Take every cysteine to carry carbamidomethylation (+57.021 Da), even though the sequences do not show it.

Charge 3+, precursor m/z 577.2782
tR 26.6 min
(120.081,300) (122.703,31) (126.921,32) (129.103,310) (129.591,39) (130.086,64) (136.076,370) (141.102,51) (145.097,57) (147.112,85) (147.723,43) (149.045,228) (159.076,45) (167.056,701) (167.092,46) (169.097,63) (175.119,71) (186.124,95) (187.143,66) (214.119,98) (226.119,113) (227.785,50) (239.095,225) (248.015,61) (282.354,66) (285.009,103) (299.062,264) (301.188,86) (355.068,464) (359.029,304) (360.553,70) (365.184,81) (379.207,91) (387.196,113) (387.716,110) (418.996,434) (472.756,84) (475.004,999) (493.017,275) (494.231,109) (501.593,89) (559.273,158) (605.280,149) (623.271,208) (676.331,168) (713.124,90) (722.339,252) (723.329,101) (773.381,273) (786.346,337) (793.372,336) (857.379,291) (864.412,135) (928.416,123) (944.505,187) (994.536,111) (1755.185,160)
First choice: VNKGQQFAAYEEM(+15.99)AK
Posterior probability: 0.99
Lower-ranked matches: none in contention
Mods: oxidation on M13 | Elemental formula: C75H116N20O25S | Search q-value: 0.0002 | Organism: Candida albicans
Fragment ions: 120.081 F immonium, 129.103 y1-H2O, 130.086 y1-NH3, 136.076 Y immonium, 147.112 y1, 186.124 a2, 214.119 b2, 301.188 y3-CH4SO, 365.184 y3, 472.756 b9++, 494.231 y4, 559.273 y5-CH4SO, 623.271 y5, 722.339 y6-CH4SO, 786.346 y6, 857.379 y7, 864.412 y8-CH4SO, 928.416 y8, 944.505 b9

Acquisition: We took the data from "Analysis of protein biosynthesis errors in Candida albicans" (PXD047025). Sample origin: Candida albicans. Sample details: strain: T0; genotype: wild type; material: cells; medium: YPD; time: exponential phase (OD 1.0-1.5). The protease used was trypsin. For these measurements the instrument was Q Exactive.